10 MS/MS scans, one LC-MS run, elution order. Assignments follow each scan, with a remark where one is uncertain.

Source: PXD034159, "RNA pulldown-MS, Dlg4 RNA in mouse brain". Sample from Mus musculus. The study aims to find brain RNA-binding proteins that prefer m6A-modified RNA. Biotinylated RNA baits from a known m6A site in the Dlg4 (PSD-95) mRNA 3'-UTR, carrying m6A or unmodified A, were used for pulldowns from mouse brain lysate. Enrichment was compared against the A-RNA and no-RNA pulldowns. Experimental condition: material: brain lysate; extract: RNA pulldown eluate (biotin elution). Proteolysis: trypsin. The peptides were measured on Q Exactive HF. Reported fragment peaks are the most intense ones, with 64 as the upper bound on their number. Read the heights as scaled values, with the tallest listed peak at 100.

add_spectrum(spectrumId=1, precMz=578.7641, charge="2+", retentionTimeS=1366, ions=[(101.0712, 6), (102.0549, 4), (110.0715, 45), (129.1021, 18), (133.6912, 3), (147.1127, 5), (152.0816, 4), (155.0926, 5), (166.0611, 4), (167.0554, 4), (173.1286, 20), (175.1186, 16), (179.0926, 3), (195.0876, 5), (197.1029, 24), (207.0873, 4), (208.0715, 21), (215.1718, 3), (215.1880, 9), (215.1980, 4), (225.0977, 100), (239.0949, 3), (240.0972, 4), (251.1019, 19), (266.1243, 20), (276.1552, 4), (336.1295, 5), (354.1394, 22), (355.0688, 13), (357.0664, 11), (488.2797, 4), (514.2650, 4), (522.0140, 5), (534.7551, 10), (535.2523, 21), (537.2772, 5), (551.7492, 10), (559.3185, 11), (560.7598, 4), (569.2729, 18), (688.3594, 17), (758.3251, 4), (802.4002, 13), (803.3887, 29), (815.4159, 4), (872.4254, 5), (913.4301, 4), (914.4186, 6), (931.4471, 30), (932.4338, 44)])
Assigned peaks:
- immonium E, 102.0549
- immonium H, 110.0715
- y1, 175.1186
- a2, 197.1029
- b2-H2O, 207.0873
- b2, 225.0977
- b3-H2O, 336.1295
- b3, 354.1394
- y4, 488.2797
- y9 2+, 535.2523
- y5, 559.3185
- y6, 688.3594
- y7, 803.3887
- y8-H2O, 914.4186
- y8, 932.4338
Top hit: SHEN[+0.9840]EAEALR, 0.98

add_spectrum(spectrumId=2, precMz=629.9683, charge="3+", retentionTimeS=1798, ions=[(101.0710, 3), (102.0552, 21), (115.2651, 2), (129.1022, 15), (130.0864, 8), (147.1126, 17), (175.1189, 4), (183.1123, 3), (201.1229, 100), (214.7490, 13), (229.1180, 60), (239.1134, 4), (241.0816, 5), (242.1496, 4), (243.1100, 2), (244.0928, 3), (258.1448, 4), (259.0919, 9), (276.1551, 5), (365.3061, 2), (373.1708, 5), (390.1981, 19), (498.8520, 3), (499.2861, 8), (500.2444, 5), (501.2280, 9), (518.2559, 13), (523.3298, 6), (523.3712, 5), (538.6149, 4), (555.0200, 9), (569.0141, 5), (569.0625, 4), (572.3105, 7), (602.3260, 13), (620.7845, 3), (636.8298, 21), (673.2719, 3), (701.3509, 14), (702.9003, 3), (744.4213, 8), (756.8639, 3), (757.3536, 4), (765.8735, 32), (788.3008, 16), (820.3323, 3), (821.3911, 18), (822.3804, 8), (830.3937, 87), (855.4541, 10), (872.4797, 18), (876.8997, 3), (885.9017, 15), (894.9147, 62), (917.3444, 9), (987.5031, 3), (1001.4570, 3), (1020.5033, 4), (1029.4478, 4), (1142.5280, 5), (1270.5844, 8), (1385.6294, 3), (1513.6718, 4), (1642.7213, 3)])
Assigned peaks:
- immonium Q, 101.0710
- immonium E, 102.0552
- y1-H2O, 129.1022
- y1-NH3, 130.0864
- y1, 147.1126
- a2, 201.1229
- b2, 229.1180
- internal-EE-H2O, 241.0816
- internal-QI, 242.1496
- internal-QN, 243.1100
- internal-N[+0.9840]Q, 244.0928
- y2-H2O, 258.1448
- internal-EE, 259.0919
- y2, 276.1551
- y3-NH3, 373.1708
- y3, 390.1981
- y4-H2O, 500.2444
- y4-NH3, 501.2280
- y4, 518.2559
- y9 2+, 572.3105
- y10 2+, 636.8298
- y11 2+, 701.3509
- y6, 744.4213
- y12-H2O 2+, 756.8639
- y12-NH3 2+, 757.3536
- y12 2+, 765.8735
- y13-H2O 2+, 821.3911
- y13 2+, 830.3937
- y7-NH3, 855.4541
- y7, 872.4797
- y14-H2O 2+, 885.9017
- y14 2+, 894.9147
- y8, 987.5031
Top hit: VEEEEERN[+0.9840]QILQNEK, 0.90 or VEEEEERNQ[+0.9840]ILQNEK, 0.05

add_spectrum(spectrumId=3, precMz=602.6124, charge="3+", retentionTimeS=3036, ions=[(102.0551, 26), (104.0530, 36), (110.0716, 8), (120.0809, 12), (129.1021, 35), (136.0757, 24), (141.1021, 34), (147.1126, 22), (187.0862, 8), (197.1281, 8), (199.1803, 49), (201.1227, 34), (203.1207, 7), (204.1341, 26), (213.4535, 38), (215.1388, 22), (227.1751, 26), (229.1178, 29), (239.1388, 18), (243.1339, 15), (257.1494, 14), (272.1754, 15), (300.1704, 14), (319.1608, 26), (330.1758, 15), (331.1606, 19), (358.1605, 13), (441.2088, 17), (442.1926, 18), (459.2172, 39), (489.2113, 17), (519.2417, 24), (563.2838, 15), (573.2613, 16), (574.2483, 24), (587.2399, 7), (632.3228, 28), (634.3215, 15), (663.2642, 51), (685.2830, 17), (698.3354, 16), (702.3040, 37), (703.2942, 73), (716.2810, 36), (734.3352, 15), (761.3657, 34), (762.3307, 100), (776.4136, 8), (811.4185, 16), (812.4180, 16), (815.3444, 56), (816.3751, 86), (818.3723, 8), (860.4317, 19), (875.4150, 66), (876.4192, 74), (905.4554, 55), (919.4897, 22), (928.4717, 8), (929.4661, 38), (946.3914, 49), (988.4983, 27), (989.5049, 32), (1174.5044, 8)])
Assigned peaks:
- a1, 102.0551
- immonium M, 104.0530
- y1-H2O, 129.1021
- y1, 147.1126
- y2, 204.1341
- y3, 319.1608
- y5, 519.2417
- b5, 587.2399
- y6, 632.3228
- b6, 716.2810
- y7, 761.3657
- b7, 815.3444
- y8, 860.4317
- b8, 946.3914
- b10, 1174.5044
Top hit: EERGDEVMVELAEN[+0.9840]GK, 0.99

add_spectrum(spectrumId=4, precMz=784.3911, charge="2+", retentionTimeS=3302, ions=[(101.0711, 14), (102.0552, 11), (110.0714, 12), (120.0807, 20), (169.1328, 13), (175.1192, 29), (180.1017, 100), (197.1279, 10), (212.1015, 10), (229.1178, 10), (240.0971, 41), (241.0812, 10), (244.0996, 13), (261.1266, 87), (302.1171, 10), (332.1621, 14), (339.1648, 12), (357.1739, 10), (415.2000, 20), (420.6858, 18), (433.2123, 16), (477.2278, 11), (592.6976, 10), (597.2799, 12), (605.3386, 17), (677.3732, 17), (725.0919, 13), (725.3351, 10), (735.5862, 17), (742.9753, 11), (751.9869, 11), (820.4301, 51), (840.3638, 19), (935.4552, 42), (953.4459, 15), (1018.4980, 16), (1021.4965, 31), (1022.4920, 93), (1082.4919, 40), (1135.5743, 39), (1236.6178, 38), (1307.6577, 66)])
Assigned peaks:
- immonium F, 120.0807
- y1, 175.1192
- b2-CH4SO, 197.1279
- internal-NP, 212.1015
- b2, 261.1266
- b3, 332.1621
- b4-H2O, 415.2000
- b4, 433.2123
- y5, 605.3386
- y7, 820.4301
- y8, 935.4552
- y9, 1022.4920
- y10, 1135.5743
- y11, 1236.6178
- y12, 1307.6577
Top hit: LM[+15.9949]ATLSN[+0.9840]TNPSFVR, 0.98

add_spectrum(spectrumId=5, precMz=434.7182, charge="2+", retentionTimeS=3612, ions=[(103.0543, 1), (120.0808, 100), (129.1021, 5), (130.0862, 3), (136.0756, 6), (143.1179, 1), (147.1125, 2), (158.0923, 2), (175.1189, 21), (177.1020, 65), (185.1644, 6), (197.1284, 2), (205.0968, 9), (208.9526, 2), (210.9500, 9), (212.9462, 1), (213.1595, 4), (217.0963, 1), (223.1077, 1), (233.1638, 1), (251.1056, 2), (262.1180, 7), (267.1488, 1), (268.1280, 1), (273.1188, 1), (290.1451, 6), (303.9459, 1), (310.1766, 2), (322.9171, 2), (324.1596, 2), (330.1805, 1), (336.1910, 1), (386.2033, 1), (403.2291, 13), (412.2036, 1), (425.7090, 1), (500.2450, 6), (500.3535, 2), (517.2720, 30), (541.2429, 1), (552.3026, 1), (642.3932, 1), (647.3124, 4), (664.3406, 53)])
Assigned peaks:
- immonium F, 120.0808
- y1-NH3, 158.0923
- y1, 175.1189
- a2, 177.1020
- b2, 205.0968
- internal-FN, 262.1180
- y2-NH3, 273.1188
- y2, 290.1451
- y5-NH3 2+, 324.1596
- y3-NH3, 386.2033
- y3, 403.2291
- precursor-H2O 2+, 425.7090
- y4-NH3, 500.2450
- y4, 517.2720
- y5-NH3, 647.3124
- y5, 664.3406
Top hit: GFFNLN[+0.9840]R, 0.99

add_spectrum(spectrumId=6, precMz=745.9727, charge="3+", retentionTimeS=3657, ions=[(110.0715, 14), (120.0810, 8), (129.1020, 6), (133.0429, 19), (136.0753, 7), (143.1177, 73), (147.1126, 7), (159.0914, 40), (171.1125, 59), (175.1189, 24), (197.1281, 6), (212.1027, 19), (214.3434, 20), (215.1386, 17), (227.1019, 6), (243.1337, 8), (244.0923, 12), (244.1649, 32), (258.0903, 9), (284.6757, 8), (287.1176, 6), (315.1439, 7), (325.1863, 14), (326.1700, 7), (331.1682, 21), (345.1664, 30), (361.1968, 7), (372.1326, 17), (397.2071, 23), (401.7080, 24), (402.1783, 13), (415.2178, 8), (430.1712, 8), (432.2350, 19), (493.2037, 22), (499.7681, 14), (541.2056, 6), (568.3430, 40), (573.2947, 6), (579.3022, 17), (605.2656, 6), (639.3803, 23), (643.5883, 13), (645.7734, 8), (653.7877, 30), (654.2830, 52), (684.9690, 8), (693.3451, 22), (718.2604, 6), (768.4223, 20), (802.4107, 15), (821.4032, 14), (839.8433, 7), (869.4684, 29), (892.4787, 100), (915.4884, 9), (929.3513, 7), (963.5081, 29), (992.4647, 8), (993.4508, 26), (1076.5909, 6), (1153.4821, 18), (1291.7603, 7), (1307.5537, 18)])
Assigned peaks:
- immonium F, 120.0810
- immonium C(cam), 133.0429
- immonium W, 159.0914
- y1, 175.1189
- b3, 244.0923
- y2, 361.1968
- internal-C[+57.0215]PN, 372.1326
- a4, 402.1783
- b4, 430.1712
- y3, 432.2350
- b5-NH3, 541.2056
- y4, 579.3022
- y11-NH3 2+, 645.7734
- y11 2+, 654.2830
- y5, 693.3451
- b6, 718.2604
- y6, 821.4032
- y14 2+, 839.8433
- b8, 929.3513
- y8, 993.4508
- y9, 1153.4821
- y11, 1307.5537
Top hit: AGDWQC[+57.0215]PNPGC[+57.0215]GN[+0.9840]QNFAWR, 0.95

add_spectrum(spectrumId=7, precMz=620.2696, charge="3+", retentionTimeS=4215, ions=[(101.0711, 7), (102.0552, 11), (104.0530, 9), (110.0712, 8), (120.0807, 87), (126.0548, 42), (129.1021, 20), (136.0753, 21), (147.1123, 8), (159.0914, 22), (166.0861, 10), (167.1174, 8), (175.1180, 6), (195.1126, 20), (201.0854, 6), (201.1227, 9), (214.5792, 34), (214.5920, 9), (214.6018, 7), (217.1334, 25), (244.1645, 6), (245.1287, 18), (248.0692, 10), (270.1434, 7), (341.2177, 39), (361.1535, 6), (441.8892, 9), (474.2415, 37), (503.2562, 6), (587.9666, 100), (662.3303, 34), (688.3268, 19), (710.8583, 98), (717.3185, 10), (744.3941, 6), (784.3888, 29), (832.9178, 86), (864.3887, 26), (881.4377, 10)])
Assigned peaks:
- immonium E, 102.0552
- immonium F, 120.0807
- y1-H2O, 129.1021
- y1, 147.1123
- y2, 244.1645
- b2, 248.0692
- y3, 341.2177
- b3, 361.1535
- y6, 717.3185
- y7, 864.3887
Top hit: SC[+57.0215]LTN[+0.9840]GFDVFEC[+57.0215]SPPK, 0.85 or something unlisted, 0.15

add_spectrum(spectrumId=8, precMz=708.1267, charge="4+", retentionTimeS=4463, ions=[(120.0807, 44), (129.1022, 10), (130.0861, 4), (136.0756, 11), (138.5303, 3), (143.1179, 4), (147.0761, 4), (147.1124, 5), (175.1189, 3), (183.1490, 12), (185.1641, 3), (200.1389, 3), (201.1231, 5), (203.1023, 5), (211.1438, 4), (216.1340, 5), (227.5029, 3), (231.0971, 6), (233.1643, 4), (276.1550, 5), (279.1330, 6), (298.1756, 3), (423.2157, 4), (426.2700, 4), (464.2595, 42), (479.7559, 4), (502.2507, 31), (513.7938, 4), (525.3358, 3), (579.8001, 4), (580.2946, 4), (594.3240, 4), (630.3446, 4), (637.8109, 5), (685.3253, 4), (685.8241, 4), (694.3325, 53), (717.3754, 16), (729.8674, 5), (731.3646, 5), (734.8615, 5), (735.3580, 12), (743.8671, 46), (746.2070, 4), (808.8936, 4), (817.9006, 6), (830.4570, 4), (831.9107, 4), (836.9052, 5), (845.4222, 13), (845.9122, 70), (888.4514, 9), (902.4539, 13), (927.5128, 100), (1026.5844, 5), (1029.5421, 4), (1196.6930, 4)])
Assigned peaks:
- immonium F, 120.0807
- y1-H2O, 129.1022
- y1-NH3, 130.0861
- y1, 147.1124
- internal-PL-CO, 183.1490
- internal-LS, 201.1231
- y3 2+, 203.1023
- internal-PL, 211.1438
- internal-SK, 216.1340
- b2, 231.0971
- y2, 276.1550
- internal-PLS, 298.1756
- b7 2+, 423.2157
- internal-PLSK, 426.2700
- y8 2+, 464.2595
- b8 2+, 479.7559
- y4, 502.2507
- y9 2+, 513.7938
- b10 2+, 579.8001
- b5, 594.3240
- y5, 630.3446
- b12-H2O 2+, 685.3253
- b12-NH3 2+, 685.8241
- b12 2+, 694.3325
- y6, 717.3754
- b13-H2O 2+, 734.8615
- b13-NH3 2+, 735.3580
- b13 2+, 743.8671
- b14-NH3 2+, 808.8936
- y7, 830.4570
- b15-H2O 2+, 836.9052
- b7, 845.4222
- b15 2+, 845.9122
- b16 2+, 902.4539
- y8, 927.5128
- y9, 1026.5844
- b9, 1029.5421
- y11, 1196.6930
Top hit: TELHLNHLAENN[+0.9840]VFGIVPLSKPEEK, 0.65 or TELHLNHLAEN[+0.9840]NVFGIVPLSKPEEK, 0.30

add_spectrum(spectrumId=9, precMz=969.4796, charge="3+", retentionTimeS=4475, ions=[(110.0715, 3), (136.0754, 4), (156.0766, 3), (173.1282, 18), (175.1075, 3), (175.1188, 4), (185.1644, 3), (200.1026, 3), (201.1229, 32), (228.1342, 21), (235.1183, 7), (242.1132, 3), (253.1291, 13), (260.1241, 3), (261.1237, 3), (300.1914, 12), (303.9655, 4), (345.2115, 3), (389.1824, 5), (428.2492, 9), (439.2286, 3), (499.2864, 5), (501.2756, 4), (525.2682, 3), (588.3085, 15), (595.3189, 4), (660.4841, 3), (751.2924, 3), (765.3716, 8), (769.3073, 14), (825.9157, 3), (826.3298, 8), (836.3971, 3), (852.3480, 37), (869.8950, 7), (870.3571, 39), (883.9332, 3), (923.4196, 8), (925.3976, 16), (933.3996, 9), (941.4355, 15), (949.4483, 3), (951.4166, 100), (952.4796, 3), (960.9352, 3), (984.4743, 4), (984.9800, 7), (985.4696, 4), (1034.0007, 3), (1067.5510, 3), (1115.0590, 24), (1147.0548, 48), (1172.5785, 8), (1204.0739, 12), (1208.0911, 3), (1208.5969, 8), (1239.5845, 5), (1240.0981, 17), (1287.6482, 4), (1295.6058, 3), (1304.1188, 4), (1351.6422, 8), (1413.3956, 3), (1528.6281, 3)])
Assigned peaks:
- immonium H, 110.0715
- a2, 173.1282
- y1, 175.1188
- b2, 201.1229
- b3, 300.1914
- b4, 428.2492
- b5, 499.2864
- y4, 501.2756
- y5, 588.3085
- b6-H2O, 595.3189
- y14 2+, 825.9157
- y17-CH4SO 2+, 952.4796
- y17 2+, 984.4743
- y17 2+ isotope, 984.9800
- y18 2+, 1034.0007
- y9, 1067.5510
- y20-CH4SO 2+, 1115.0590
- y20 2+, 1147.0548
- y21 2+, 1204.0739
- y22 2+, 1239.5845
- y11-CH4SO, 1287.6482
- y11, 1351.6422
Top hit: SLVQANPEVAMDSIVHM[+15.9949]TQHISPTQR at M+1, 0.99

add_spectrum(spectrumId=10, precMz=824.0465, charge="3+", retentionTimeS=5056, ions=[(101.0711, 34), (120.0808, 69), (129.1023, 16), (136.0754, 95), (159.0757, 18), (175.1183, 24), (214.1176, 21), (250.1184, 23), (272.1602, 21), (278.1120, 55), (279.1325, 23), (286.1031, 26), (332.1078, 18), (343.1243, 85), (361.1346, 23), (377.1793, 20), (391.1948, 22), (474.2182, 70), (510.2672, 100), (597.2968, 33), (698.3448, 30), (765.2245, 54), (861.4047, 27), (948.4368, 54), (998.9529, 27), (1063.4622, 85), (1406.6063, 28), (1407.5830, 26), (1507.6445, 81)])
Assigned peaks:
- y1-H2O, 129.1023
- immonium Y, 136.0754
- internal-TG, 159.0757
- internal-VN, 214.1176
- internal-NY-CO, 250.1184
- internal-TGL, 272.1602
- internal-NY, 278.1120
- b3-H2O, 286.1031
- internal-TDD, 332.1078
- b4-H2O, 343.1243
- b4, 361.1346
- internal-VNY, 377.1793
- internal-NYL, 391.1948
- b5, 474.2182
- y4, 510.2672
- y5, 597.2968
- y6, 698.3448
- y7, 861.4047
- y8, 948.4368
- y17 2+, 998.9529
- y9, 1063.4622
- y12, 1406.6063
- y13, 1507.6445
Top hit: DSTGLVNYLTDDLN[+0.9840]SYTSPHEK, 0.90